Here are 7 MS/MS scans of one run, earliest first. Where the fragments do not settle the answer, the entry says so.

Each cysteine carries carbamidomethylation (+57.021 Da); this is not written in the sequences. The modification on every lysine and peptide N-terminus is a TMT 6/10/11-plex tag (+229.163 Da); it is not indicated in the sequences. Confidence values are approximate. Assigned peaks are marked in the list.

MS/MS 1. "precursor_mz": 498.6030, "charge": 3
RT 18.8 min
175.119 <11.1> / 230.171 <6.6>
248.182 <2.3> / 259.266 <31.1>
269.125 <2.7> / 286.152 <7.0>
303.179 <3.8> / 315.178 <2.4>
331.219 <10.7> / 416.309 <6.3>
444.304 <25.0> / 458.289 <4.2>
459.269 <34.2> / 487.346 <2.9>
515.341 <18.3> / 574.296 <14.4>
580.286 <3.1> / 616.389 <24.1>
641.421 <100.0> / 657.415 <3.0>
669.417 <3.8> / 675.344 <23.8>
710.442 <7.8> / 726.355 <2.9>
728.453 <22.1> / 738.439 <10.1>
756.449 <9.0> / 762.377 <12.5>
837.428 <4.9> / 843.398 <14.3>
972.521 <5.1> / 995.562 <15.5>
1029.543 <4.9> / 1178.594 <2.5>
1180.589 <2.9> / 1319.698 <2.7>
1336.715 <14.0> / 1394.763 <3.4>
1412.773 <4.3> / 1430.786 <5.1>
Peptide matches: unknown

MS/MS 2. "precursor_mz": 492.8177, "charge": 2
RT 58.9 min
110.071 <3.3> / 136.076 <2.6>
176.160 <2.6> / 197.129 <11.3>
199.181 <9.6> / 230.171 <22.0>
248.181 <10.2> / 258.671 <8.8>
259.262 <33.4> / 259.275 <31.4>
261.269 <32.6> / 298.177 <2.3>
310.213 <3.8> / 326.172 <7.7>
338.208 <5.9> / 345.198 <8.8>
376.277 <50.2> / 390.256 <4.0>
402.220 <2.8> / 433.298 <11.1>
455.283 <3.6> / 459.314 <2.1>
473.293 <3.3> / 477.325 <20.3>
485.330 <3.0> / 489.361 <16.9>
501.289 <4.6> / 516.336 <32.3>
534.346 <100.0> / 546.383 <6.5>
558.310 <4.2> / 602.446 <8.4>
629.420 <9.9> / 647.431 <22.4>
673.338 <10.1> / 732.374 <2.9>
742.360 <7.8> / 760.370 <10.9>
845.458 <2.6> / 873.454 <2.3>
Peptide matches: not identified

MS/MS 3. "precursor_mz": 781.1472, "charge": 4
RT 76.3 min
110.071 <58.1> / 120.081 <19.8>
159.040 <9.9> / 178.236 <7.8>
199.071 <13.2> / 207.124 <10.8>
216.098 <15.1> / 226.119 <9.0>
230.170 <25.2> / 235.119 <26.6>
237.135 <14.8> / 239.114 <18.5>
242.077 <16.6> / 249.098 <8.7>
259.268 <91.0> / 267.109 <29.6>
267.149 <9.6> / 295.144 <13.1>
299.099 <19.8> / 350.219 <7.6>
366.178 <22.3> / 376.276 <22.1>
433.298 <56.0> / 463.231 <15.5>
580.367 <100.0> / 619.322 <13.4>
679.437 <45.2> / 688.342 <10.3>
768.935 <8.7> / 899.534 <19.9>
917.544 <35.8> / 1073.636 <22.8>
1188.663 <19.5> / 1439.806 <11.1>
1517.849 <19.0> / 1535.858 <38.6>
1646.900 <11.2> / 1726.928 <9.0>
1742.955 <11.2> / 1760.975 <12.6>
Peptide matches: not identified

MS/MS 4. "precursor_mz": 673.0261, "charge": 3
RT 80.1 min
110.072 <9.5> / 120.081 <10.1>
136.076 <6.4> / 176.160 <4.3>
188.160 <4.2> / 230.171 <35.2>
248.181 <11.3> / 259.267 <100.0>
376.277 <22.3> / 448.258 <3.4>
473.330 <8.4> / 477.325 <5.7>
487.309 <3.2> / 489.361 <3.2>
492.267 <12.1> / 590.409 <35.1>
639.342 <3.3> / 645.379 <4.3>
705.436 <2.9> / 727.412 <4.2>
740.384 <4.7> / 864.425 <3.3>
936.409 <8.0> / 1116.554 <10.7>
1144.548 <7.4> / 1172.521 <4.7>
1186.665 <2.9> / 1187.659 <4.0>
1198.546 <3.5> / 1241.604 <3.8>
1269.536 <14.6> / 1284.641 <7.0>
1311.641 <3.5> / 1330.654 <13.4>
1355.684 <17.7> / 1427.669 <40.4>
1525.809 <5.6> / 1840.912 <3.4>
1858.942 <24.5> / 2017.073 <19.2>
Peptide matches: no confident match

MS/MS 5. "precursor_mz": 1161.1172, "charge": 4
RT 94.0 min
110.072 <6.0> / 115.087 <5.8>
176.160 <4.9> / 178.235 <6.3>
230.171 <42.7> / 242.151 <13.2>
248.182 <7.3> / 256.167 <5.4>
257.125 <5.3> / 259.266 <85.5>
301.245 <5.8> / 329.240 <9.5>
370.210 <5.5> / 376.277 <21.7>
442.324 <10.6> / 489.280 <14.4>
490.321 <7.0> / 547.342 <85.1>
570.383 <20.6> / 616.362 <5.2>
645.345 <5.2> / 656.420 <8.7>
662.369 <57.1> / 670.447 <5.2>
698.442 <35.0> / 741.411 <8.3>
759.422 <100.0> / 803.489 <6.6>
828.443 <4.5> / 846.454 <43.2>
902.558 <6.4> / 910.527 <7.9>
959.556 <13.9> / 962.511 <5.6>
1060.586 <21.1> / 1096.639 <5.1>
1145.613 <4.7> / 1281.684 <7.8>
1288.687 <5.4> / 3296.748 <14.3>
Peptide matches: unknown

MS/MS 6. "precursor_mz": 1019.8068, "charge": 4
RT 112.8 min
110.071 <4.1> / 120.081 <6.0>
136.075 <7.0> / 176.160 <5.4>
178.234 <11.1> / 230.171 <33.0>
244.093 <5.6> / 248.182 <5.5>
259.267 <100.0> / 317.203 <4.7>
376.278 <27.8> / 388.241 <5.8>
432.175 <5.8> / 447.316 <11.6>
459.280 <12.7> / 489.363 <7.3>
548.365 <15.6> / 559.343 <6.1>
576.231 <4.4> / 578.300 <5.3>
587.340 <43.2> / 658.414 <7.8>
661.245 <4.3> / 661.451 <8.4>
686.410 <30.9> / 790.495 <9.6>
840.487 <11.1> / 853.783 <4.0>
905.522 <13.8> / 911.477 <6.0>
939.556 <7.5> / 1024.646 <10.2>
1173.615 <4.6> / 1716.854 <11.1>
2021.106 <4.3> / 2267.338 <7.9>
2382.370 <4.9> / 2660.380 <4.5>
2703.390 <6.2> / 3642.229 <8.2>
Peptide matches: no peptide assigned

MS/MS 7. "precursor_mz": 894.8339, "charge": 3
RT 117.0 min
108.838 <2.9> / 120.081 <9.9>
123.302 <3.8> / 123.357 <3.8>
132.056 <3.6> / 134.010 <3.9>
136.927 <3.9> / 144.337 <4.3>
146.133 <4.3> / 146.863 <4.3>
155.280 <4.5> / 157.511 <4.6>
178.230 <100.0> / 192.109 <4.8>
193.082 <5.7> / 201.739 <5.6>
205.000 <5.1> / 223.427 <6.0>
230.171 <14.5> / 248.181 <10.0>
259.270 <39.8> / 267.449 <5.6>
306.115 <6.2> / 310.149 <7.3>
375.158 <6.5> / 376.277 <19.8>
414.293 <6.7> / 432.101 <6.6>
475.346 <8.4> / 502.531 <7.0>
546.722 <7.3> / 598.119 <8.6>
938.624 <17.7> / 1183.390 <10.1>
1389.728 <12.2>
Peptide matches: no reliable match

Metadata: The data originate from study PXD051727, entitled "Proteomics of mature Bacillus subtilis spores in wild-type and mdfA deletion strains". Material from Bacillus subtilis PY79 was analysed. Experimental condition: strain: PY79; material: mature spores; extract: high pH reversed-phase peptide fraction; fraction: 4. The digesting enzyme was trypsin. The experiment used Orbitrap Fusion as its mass spectrometer.